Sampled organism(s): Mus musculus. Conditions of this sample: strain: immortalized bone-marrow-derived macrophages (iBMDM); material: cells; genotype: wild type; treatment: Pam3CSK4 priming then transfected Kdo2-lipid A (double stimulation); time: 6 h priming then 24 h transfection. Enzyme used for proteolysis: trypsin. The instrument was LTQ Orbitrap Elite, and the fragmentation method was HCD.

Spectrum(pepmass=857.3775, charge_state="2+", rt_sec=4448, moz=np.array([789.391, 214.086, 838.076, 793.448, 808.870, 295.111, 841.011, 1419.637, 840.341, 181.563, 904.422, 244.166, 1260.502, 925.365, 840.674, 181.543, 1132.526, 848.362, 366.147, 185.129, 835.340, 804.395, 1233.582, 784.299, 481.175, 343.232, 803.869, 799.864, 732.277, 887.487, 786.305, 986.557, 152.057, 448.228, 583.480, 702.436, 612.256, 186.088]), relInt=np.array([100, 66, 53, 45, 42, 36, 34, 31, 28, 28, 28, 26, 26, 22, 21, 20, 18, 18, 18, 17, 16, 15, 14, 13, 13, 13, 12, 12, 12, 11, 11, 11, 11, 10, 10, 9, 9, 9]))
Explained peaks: 789.391: y7, 904.422: y8, 1132.526: y10, 1233.582: y11, 1419.637: y13, 295.111: b2, 366.147: b3, 481.175: b4, 925.365: b8, 848.362: prec-H2O²⁺
Call: FM[+15.9949]ADTDLDPGC[+57.0215]TLNK
Estimated probability: 90%
Could also be: none
Chemical formula: C71H112N18O27S2
Precursor error: +1.1 ppm
Bonds covered: 6 of 14
From protein: Threonine--tRNA ligase 1, cytoplasmic (Tars1, Q9D0R2)
Species: Mus musculus
Residues whose order the peaks leave open: F1-M2, D6-L7, P9-K15